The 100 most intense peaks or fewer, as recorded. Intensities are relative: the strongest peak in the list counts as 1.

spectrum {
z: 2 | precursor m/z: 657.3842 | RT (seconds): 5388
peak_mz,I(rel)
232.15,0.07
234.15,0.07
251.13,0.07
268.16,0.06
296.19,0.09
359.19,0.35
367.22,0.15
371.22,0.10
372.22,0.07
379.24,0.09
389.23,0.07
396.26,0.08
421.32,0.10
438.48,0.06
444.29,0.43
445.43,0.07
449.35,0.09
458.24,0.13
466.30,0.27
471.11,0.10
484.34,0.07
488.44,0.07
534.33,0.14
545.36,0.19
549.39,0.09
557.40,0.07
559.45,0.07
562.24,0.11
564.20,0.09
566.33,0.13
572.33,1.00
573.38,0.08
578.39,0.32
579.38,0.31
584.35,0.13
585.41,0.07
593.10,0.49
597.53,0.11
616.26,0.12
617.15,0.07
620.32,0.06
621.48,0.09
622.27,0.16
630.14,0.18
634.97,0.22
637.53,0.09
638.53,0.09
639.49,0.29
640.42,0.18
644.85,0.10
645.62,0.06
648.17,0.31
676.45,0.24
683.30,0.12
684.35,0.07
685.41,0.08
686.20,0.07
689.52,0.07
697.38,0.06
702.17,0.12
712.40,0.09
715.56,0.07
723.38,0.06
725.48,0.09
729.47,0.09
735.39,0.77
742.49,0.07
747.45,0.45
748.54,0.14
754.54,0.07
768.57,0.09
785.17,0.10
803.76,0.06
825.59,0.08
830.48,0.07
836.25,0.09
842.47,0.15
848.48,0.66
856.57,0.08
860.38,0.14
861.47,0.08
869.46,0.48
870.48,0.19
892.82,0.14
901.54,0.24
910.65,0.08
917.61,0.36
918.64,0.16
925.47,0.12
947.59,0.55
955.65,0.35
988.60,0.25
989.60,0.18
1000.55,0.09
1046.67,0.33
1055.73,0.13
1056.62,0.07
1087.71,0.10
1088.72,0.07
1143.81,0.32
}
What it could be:
1. [+57.0215]-LPVVLYNVPSR - likely, 80%
2. anything else - long shot, 20%
Annotated peaks: 572.33 y5, 735.39 y6, 848.48 y7, 947.59 y8, 359.19 y3, 955.65 b8, 1046.67 y9, 1143.81 y10, 648.17 p-H2O++, 466.30 b4, 367.22 b3, 458.24 y4, 573.38 y5 M+1, 856.57 b7, 251.13 b2-NH3, 830.48 y7-H2O, 742.49 b6, 268.16 b2

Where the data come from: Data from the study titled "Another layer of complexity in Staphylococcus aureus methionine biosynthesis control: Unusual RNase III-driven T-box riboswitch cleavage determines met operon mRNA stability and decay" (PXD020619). Derived from Staphylococcus aureus subsp. aureus str. Newman. Sample conditions: strain: Newman; material: cells; medium: chemically defined medium without methionine; treatment: methionine addition after methionine deprivation; dose: 10 mM methionine; time: 240 min after methionine addition; method: Orbitrap Elite, label-free. The protease here was trypsin. Which fragmentation method? CID. Fragment m/z values are accurate only to about 0.5.